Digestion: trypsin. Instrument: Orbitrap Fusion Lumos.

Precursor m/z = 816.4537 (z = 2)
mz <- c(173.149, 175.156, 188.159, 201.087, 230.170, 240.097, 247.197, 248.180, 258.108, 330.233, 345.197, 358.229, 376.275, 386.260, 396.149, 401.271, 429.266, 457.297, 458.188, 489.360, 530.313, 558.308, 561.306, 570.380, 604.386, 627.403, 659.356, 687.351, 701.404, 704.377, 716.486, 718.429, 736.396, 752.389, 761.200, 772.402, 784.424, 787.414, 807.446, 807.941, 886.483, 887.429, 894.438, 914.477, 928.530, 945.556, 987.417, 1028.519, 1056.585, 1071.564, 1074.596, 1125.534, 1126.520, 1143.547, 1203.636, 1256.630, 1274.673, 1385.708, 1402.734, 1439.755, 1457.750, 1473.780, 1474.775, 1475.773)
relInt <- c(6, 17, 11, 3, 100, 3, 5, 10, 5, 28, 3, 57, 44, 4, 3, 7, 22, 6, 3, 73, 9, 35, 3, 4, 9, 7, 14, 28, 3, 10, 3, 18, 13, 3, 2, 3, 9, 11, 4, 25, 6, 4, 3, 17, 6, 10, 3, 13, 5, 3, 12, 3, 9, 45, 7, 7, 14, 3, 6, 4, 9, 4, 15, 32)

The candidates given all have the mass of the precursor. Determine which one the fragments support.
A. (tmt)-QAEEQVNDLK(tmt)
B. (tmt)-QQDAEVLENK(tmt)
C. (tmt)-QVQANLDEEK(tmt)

A. Compare the matched b and y ions: 16 for A, 4 for B and 5 for C.

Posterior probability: 99%
Peak labels: internal AE (201.087); cleaved tag (230.170); internal EQ-H2O (240.097); internal EQ (258.108); a1 (330.233); b1 (358.229); y1 (376.275); a2 (401.271); b2 (429.266); internal AEEQ (458.188); y2 (489.360); a3 (530.313); b3 (558.308); y3 (604.386); a4 (659.356); b4 (687.351); y4-NH3 (701.404); y4 (718.429); precursor-H2O++ (807.446); precursor-NH3++ (807.941); a6 (886.483); b6 (914.477); y6-NH3 (928.530); y6 (945.556); b7 (1028.519); y7-H2O (1056.585); y7 (1074.596); b8-H2O (1125.534); b8-NH3 (1126.520); b8 (1143.547); y8 (1203.636); b9 (1256.630); y9 (1274.673)